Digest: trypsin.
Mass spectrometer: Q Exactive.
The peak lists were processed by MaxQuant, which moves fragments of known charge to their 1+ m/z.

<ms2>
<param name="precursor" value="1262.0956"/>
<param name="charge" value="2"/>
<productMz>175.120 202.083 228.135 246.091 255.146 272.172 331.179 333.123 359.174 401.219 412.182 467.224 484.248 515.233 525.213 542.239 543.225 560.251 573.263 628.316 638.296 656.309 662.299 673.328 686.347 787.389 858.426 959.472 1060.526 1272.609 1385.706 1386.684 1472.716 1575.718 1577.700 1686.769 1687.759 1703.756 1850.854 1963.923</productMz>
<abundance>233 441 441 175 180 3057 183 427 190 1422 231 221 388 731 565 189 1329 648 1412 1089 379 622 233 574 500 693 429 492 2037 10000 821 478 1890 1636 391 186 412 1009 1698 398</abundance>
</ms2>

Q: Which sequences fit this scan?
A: GGLSNMLFQCSLPDTTATLGDEPR 99%

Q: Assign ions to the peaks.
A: 175.120 -> y1 +R, 272.172 -> y2 +P, 401.219 -> y3 +E, 573.263 -> y5 +GD, 686.347 -> y6 +L, 787.389 -> y7 +T, 858.426 -> y8 +A, 959.472 -> y9 +T, 1060.526 -> y10 +T, 1272.609 -> y12 +PD, 1385.706 -> y13 +L, 1472.716 -> y14 +S, 1575.718 -> y15 +C, 1850.854 -> y17 +FQ, 1963.923 -> y18 +L, 228.135 -> b3 +GGL, 560.251 -> b6 +SNM, 673.328 -> b7 +L, 255.146 -> y2-NH3, 1686.769 -> y16-NH3, 412.182 -> b5-NH3, 542.239 -> b6-H2O, 543.225 -> b6-NH3, 656.309 -> b7-NH3, 202.083 -> int(SN), 246.091 -> int(NM), 333.123 -> int(SNM), 359.174 -> int(NML)

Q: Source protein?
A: Choline kinase alpha (CHKA, P35790), residues 118 to 141.

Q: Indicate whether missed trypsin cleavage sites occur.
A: None were missed.

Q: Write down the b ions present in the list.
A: b3, b6 and b7.

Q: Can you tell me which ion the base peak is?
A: m/z 1272.609 is labelled y12, which refers to the last 12 residues (PDTTATLGDEPR), charge 1+.